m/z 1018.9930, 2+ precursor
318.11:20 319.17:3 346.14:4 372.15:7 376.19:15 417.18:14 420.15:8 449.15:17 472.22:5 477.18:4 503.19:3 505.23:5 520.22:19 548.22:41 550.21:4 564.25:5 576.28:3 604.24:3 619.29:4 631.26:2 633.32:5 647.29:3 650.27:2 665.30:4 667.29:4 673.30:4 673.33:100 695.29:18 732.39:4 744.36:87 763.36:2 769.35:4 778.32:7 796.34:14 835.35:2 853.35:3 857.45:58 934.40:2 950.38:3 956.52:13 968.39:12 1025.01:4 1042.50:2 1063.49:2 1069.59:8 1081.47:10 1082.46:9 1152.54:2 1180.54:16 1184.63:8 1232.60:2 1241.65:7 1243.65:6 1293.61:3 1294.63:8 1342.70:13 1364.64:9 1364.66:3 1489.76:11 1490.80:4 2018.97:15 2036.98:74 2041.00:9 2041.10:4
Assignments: 318.11 [b3+]; 319.17 [y3+]; 346.14 [int. DMV]; 376.19 [y4+]; 417.18 [int. ADMV]; 449.15 [b4+]; 505.23 [y5+]; 520.22 [a5+]; 548.22 [b5+]; 576.28 [y6+]; 667.29 [a6+]; 673.33 [y7+]; 695.29 [b6+]; 744.36 [y8+]; 778.32 [b7-H2O+]; 796.34 [b7+]; 835.35 [b8-H2O+]; 857.45 [y9+]; 950.38 [b9-H2O+]; 956.52 [y10+]; 968.39 [b9+]; 1069.59 [y11+]; 1081.47 [b10+]; 1152.54 [a11+]; 1180.54 [b11+]; 1184.63 [y12+]; 1241.65 [y13+]; 1293.61 [b12+]; 1342.70 [y14+]; 1364.66 [b13+]; 1489.76 [y15+]; 2036.98 [p+]
Best hit: MADMVFTGDLVLAPAEGSGR
Estimated confidence: high
Formula: C87H141N23O29S2; Monoisotopic mass: 2035.9707 Da; Mass error: +0.4 ppm; Bonds covered: 15 of 19; Protein: Zn-dependent hydrolase, glyoxalase II family (CCNA_00483, A0A0H3C6Y7); Protein positions: 154-173; Neutral mass: 2035.971 Da; Residues the ladder does not order: M1-D3, S18-R20

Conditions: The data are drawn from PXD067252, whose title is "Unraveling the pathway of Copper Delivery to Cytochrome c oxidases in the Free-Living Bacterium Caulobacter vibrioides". The biological source of the sample is Caulobacter vibrioides NA1000. The sample: strain: NA1000; material: whole cells. Protease for the digest: trypsin. The instrument used was timsTOF Pro.